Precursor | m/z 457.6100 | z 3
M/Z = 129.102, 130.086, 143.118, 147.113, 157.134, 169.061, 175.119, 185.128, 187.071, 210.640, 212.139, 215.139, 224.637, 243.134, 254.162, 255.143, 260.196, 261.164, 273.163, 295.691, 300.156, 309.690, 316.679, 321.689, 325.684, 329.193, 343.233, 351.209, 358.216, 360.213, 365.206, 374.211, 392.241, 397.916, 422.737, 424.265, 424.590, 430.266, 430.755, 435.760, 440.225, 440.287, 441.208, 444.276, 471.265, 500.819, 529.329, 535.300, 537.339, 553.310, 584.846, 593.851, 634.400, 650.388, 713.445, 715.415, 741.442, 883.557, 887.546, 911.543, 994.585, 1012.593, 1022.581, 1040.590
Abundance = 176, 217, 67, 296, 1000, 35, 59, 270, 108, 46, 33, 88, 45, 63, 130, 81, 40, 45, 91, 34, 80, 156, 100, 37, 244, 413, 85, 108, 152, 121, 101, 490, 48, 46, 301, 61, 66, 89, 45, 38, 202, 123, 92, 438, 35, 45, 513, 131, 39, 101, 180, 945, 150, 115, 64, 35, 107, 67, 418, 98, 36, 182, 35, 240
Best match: ALEGLPRPPPPVK - 0.99
PTMs: none; Formula: C64H107N17O16; Precursor error: +0.0 ppm; Matched intensity: 55%; Bond coverage: 9 of 12; Species: Homo sapiens
Labelled peaks:
  147.113 y1 +K
  343.233 y3 +PV
  440.287 y4 +P
  537.339 y5 +P
  887.546 y8 +PRP
  444.276 y8++
  500.819 y9++ +L
  529.329 y10++ +G
  593.851 y11++ +E
  650.388 y12++ +L
  185.128 b2 +AL
  129.102 y1-H2O
  130.086 y1-NH3
  435.760 y8-NH3++
  584.846 y11-H2O++
  360.213 b7-H2O++
  157.134 a2
  169.061 internal-EG-H2O
  187.071 internal-EG
  215.139 internal-LE-CO
  243.134 internal-LE
  254.162 internal-PR
  300.156 internal-LEG
  424.265 internal-GLPR

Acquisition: Sample: Homo sapiens. The data were collected using HCD fragmentation.